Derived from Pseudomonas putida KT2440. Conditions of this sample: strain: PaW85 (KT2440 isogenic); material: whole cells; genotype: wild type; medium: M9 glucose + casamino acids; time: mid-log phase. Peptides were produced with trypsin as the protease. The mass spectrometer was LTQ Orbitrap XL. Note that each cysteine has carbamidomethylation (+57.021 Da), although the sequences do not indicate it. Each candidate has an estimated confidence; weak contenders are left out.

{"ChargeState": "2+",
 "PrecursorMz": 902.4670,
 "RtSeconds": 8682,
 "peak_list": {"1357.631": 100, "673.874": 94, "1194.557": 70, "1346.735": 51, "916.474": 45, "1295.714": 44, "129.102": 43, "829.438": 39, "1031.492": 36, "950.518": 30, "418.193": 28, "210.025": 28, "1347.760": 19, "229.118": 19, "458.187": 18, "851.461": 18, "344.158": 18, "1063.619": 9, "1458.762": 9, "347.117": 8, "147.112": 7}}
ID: IDNDPWLVQKAEFTK
Assignment confidence: 90%
PTMs: none
Mass error: -0.5 ppm
Bonds covered: 6 of 14
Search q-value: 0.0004
Protein: Elongation factor P (efp, Q88LS0)
Measured neutral mass: 1802.919 Da
Order not shown by the fragments: I1-D2, N3-D4, P5-W6, Q9-T14
Fragment matches:
  129.102 y1-H2O
  147.112 y1
  229.118 b2
  458.187 b4
  673.874 y11 2+
  851.461 y7
  950.518 y8
  1063.619 y9
  1346.735 y11